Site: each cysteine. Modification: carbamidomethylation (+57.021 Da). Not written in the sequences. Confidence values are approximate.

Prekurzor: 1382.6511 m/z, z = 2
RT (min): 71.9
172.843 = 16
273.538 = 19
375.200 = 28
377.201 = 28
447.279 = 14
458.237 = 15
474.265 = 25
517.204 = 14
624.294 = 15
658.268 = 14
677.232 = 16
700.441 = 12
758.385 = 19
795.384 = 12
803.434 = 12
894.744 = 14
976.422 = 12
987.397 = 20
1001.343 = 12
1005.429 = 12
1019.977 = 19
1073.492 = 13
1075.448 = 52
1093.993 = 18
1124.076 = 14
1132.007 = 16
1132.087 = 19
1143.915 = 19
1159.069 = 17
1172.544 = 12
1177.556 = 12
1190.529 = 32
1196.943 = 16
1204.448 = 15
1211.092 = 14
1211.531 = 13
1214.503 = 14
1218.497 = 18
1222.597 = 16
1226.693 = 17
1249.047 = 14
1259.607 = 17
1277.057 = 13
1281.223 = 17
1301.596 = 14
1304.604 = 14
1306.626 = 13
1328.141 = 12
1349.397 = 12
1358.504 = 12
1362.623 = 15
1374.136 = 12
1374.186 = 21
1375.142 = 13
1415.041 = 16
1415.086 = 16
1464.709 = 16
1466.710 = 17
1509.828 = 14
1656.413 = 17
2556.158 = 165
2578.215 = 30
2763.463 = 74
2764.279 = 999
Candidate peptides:
1) ICQDCDLVALLEDDSGMELLVNNK, probability 0.90
Precursor mass error: +4.0 ppm | Intensity explained: 53% | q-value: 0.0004 | Organism: Homo sapiens | Measured neutral mass: 2763.288 Da | Order not shown by the fragments: I1-D4, D6-A9, E12-E18, N22-K24
Assigned peaks: y3 at 375.20; y4 at 474.27; b4 at 517.20; b5 at 677.23; y6 at 700.44; b8-NH3 at 987.40; b9 at 1075.45; b11 at 1301.60; p-NH3^2 at 1374.14; p at 2764.28

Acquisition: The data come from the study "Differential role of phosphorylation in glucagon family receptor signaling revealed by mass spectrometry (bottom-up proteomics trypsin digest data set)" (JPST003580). The biological source of the sample is Homo sapiens. Sample details: strain: FreeStyle 293-F; material: cells; treatment: glucagon (1-29); dose: 1 µM; time: 10 min. Digestion was done with trypsin.